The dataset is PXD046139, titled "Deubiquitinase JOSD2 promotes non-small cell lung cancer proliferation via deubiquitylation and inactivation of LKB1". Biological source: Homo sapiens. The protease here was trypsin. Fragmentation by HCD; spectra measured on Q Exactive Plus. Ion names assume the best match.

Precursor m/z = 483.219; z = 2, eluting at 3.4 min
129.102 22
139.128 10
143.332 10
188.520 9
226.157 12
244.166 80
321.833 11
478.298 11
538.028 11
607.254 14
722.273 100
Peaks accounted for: b6 (722.273) | y2 (244.166) | y1-H2O (129.102) | b5 (607.254) | y2-H2O (226.157)
What it could be:
1. RGDYDDPK (90%)
Modifications: none; Formula: C40H60N12O16; Matched intensity: 78%; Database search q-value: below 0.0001; Protein match: General transcription factor 3C polypeptide 1 (GTF3C1, Q12789); Position in protein: 1354-1361; Order taken from the database: R1-D5, P7-K8